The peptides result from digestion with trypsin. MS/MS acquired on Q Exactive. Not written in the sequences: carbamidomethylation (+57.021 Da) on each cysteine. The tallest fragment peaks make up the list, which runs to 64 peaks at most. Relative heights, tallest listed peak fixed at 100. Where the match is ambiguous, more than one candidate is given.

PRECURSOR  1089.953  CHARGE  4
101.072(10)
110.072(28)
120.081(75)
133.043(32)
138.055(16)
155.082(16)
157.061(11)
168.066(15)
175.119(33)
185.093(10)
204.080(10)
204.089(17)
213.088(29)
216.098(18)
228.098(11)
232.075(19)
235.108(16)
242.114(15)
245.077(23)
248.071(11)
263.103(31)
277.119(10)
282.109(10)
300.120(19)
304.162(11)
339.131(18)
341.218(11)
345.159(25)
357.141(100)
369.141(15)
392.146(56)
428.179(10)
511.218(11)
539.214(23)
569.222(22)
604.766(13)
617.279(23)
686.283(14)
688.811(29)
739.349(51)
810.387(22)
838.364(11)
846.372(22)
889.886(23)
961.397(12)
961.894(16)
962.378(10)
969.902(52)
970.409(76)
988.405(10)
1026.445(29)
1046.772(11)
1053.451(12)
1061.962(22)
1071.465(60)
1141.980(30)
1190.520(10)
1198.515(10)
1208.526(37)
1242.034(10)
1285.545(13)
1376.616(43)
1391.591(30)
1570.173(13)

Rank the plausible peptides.
  FDEFFSQSCAPGSDPDSSLCALCSGGSNPAHTCAPNSHER: 99%

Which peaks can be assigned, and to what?
357.141 [PGSD internal], 970.409 [y8], 120.081 [immonium F], 1071.465 [y9], 392.146 [b3], 969.902 [y18 2+], 739.349 [y6], 1376.616 [y12], 1208.526 [y10], 175.119 [y1], 133.043 [immonium C(cam)], 263.103 [b2], 1391.591 [y26 2+], 1141.980 [y21 2+], 1026.445 [y19 2+], 213.088 [DP internal], 688.811 [y12 2+], 110.072 [immonium H], 345.159 [LCA internal], 245.077 [DE internal], 889.886 [y17 2+], 539.214 [b4], 846.372 [y16 2+], 569.222 [PGSDPD internal], 1061.962 [y20 2+], 810.387 [y7], 300.120 [SDP internal], 232.075 [CA internal], 216.098 [SQ internal], 155.082 [PG internal], 235.108 [a2], 961.894 [y18-NH3 2+ 13C], 242.114 [PGS internal], 686.283 [b5], 1285.545 [y24 2+], 604.766 [y10 2+], 961.397 [y18-NH3 2+], 1053.451 [y9-H2O], 248.071 [SC internal], 511.218 [a4], 304.162 [y2], 1046.772 [y30 3+], 988.405 [b8], 277.119 [EF internal], 204.080 [CA-CO internal], 101.072 [immonium Q], 282.109 [SDP-H2O internal], 185.093 [DP-CO internal], 1190.520 [y10-H2O], 1198.515 [y22 2+], 1242.034 [y23 2+]

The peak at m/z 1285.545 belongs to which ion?
m/z 1285.545 represents y24 2+, namely the last 24 residues (SSLCALCSGGSNPAHTCAPNSHER), charge 2+.

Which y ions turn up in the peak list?
y1, y2, y6, y7, y8, y9, y10, y12, y16, y17, y18, y19, y20, y21, y22, y23, y24, y26 and y30.